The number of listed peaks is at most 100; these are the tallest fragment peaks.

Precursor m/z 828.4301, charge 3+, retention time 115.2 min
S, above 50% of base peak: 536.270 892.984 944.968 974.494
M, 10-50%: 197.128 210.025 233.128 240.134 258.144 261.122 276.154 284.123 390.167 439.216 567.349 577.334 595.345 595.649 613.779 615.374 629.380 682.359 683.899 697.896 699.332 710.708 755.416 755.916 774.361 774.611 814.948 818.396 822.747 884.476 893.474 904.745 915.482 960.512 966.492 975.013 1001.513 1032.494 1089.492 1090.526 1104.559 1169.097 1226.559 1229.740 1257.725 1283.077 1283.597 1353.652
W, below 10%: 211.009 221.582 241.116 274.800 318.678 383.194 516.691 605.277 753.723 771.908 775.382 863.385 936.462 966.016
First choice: (-17.03)-QIEKLPRPQALHDFQYPYEK [0.99]
Modifications: cyclisation to pyroglutamate on the N-terminus; Chemical formula: C116H171N29O32; Theoretical neutral mass: 2482.2645 Da; Precursor mass error: +1.6 ppm; Bonds covered: 13 of 19; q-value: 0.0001; Order taken from the database: Q1-I2, P6-R7, P8-L11, F14-Q15
Labelled peaks:
m/z 944.968: y15++
m/z 974.494: b16++
m/z 536.270: y4
m/z 892.984: b15++
m/z 595.345: b5
m/z 1089.492: y8
m/z 697.896: b12++
m/z 258.144: y2-H2O
m/z 1001.513: y16++
m/z 755.916: b13++ isotope
m/z 276.154: y2
m/z 1257.725: b11
m/z 755.416: b13++
m/z 613.779: y9++
m/z 699.332: y5
m/z 390.167: PYE internal
m/z 1226.559: y9
m/z 577.334: b5-H2O
m/z 261.122: YP internal
m/z 710.708: y17+++
m/z 197.128: a2
m/z 233.128: YP-CO internal
m/z 818.396: y13++
m/z 822.747: p-NH3+++
m/z 1104.559: b18++
m/z 439.216: y3
m/z 1169.097: b19++
m/z 884.476: b15-NH3++
m/z 629.380: b11++
m/z 1229.740: a11
m/z 567.349: a5
m/z 753.723: y18+++
m/z 936.462: y15-NH3++

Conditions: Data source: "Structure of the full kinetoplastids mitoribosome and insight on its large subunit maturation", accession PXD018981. Species in the dataset: Leishmania tarentolae and Trypanosoma cruzi cruzi. Proteins precipitated in cold ammonium acetate/methanol, digested with trypsin, analysed by nanoLC-MS/MS on a Q Exactive Plus with EASY-nanoLC 1000, label-free. Proteins were cut into peptides with trypsin.